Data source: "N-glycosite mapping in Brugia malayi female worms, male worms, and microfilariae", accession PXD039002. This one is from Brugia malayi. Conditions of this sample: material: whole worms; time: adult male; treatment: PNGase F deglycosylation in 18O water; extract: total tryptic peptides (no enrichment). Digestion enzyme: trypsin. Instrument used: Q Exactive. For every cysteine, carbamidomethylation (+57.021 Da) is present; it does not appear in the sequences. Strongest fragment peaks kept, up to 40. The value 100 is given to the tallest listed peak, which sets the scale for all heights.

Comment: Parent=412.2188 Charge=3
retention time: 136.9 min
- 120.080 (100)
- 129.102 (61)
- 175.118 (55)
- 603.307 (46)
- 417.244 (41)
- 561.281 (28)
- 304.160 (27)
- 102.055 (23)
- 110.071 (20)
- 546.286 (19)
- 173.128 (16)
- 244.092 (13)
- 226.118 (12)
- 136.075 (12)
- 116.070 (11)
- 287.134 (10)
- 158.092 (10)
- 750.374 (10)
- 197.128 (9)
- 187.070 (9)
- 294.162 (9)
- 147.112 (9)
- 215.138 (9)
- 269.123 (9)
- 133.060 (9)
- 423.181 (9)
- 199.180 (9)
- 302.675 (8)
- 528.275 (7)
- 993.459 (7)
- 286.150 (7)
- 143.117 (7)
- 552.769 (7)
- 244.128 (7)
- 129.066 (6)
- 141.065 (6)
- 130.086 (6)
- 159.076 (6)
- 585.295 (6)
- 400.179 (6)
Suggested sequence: IKDQFGEIER, 0.99
Mods: none; Molecular formula: C54H87N15O18; Calculated mass: 1233.6354 Da; Mass error: -0.6 ppm; Explained intensity: 64%; Cleavages seen: 8 of 9; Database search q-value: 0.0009; Residues whose order the peaks leave open: D3-Q4
Matched peaks: imm E (102.055); imm F (120.080); y1-NH3 (158.092); internal GE-CO (159.076); y1 (175.118); internal GE (187.070); internal DQ (244.092); internal KD (244.128); y2-H2O (286.150); y2-NH3 (287.134); y2 (304.160); y3 (417.244); y4-H2O (528.275); y4 (546.286); y9-NH3²⁺ (552.769); y9²⁺ (561.281); y5-H2O (585.295); y5 (603.307); y6 (750.374); y8 (993.459)